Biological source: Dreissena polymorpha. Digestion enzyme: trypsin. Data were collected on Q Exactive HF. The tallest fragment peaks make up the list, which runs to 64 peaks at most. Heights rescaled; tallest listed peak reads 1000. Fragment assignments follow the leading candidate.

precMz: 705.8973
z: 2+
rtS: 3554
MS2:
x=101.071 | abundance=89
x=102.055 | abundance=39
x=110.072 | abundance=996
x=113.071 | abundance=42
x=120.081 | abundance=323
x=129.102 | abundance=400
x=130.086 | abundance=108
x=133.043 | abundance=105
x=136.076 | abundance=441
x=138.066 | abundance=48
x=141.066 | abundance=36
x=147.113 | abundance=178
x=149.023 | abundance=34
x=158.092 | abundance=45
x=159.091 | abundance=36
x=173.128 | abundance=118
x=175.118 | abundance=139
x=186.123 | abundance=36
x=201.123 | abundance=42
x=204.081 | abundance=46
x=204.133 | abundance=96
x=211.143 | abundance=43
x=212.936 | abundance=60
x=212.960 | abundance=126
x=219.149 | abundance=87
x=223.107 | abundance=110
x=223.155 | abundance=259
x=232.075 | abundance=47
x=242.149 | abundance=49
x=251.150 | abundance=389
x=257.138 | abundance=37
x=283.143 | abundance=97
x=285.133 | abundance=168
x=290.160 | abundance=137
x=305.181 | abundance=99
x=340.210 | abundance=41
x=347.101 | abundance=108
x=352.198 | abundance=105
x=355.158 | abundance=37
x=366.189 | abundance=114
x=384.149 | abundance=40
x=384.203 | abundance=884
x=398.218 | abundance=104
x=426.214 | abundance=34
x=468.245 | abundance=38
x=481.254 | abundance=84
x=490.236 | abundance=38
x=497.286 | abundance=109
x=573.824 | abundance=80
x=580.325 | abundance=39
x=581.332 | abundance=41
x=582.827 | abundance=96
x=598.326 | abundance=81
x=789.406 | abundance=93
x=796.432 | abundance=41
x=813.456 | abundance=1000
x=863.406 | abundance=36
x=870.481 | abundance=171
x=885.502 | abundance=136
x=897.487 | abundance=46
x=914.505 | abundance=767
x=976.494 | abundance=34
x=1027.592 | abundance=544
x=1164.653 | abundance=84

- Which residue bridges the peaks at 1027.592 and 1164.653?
  The two peaks differ by 137.061; this matches histidine (H), residue mass 137.059.

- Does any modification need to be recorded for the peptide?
  No modification to report.

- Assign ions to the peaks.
  110.072,immonium H
120.081,immonium F
158.092,y1-17
173.128,LS-28 internal
175.118,y1
201.123,LS internal
211.143,PL internal
219.149,a2
223.155,HL-28 internal
251.150,HL internal
257.138,FH-28 internal
285.133,FH internal
352.198,HLT internal
366.189,b3-18
384.203,b3
398.218,FHL internal
490.236,y4
497.286,b4
573.824,y10-18(2+)
580.325,b5-18
582.827,y10(2+)
796.432,y7-17
813.456,y7
914.505,y8
1027.592,y9
1164.653,y10

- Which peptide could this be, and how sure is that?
  VFHLTPLLSNNR
How sure: near certain, 99%